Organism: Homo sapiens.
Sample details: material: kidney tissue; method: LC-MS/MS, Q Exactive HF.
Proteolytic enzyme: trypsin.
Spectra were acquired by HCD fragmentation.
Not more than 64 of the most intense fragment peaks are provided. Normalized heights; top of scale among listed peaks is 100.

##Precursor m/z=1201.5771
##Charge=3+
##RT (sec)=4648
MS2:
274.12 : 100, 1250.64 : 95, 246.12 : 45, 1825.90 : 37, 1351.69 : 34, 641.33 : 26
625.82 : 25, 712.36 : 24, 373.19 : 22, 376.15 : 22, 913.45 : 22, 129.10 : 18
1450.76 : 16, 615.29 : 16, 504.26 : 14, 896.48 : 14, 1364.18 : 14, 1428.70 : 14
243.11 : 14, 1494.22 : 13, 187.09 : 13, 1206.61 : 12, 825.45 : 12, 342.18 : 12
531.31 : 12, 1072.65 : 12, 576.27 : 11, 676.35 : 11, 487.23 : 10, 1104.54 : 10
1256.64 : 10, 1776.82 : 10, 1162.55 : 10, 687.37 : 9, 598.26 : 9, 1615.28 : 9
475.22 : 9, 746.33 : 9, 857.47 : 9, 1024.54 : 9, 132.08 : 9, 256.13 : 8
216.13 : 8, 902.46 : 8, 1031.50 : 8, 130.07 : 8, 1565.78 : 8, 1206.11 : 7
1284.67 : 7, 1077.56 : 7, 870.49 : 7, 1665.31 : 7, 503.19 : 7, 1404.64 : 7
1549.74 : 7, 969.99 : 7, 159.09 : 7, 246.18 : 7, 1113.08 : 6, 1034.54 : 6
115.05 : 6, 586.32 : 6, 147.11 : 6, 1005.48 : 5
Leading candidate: SWVNQMESQTGEASKLPYDVTPEQALAHEEVK at M+1, 0.90
Mods: none; Molecular formula: C156H241N41O55S; Calculated monoisotopic mass: 3600.7042 Da; Share of listed intensity explained: 83%; Bond coverage: 24 of 31; Observed mass: 3601.709 Da (M+1 peak); Residues whose order the peaks leave open: S1-W2, S8-Q9, G11-E12, S14-K15, P17-Y18, P22-E23
Fragment matches:
y1-H2O: 129.10
y1: 147.11
imm. W: 159.09
SK internal: 216.13
NQ internal: 243.11
a2: 246.12
y2: 246.18
b2: 274.12
VNQ internal: 342.18
b3: 373.19
PYD internal: 376.15
PYDV internal: 475.22
b4: 487.23
NQME internal: 503.19
y4: 504.26
PYDVT internal: 576.27
b5-NH3: 598.26
b5: 615.29
y11^2+: 625.82
y5: 641.33
y12^2+: 676.35
y6: 712.36
b6: 746.33
y7: 825.45
y8: 896.48
y16^2+: 913.45
y17^2+: 969.99
y9: 1024.54
y19^2+: 1077.56
y20^2+: 1113.08
y22^2+: 1206.11
y22^2+ isotope: 1206.61
y11: 1250.64
y23^2+: 1256.64
y12: 1351.69
y25^2+: 1364.18
y26^2+: 1428.70
y13: 1450.76
y27^2+: 1494.22
b28^2+: 1549.74
y14: 1565.78
y29^2+: 1615.28
b16: 1776.82
y16: 1825.90